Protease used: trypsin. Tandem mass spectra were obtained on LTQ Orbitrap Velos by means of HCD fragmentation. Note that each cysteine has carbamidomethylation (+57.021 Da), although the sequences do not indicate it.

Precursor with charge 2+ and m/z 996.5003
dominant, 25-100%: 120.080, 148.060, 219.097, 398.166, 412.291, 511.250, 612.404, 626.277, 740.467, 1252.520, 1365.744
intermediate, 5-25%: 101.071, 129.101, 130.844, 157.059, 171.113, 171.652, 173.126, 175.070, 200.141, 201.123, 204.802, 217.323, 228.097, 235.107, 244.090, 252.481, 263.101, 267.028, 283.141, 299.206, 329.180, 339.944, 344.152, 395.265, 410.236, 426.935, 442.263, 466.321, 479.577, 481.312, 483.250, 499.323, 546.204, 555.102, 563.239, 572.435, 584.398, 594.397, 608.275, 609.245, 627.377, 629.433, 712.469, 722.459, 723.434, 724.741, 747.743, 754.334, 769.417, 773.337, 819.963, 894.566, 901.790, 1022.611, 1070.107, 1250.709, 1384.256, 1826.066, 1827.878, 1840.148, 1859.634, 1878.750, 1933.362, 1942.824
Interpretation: KAVISLQPGQDLDFSSSAE
Probability: 0.99
Also possible: none
Modified residues: none
Formula: C86H138N22O32
Calculated mass: 1990.9848 Da
Mass error: +0.7 ppm
Share of listed intensity explained: 68%
Backbone bonds with an ion: 11 of 18
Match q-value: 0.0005
Stretches of unproven order: K1-A2, P8-Q10, D11-L12, F14-S17
Annotated peaks: 740.47 [b7]; 626.28 [PGQDLD internal]; 120.08 [immonium F]; 398.17 [PGQD internal]; 412.29 [b4]; 612.40 [b6]; 148.06 [y1]; 219.10 [y2]; 1365.74 [b13]; 511.25 [PGQDL internal]; 1252.52 [y12]; 299.21 [b3]; 283.14 [QPG internal]; 712.47 [a7]; 235.11 [FS internal]; 1250.71 [b12]; 499.32 [b5]; 723.43 [b7-NH3]; 157.06 [SS-H2O internal]; 722.46 [b7-H2O]; 200.14 [b2]; 329.18 [SLQ internal]; 101.07 [immonium Q]; 175.07 [SS internal]; 201.12 [IS internal]; 263.10 [DF internal]; 481.31 [b5-H2O]; 1022.61 [b10]; 609.25 [y6-H2O]; 442.26 [ISLQ internal]; 594.40 [b6-H2O]; 1827.88 [b18-NH3]; 171.11 [AV internal]; 395.27 [b4-NH3]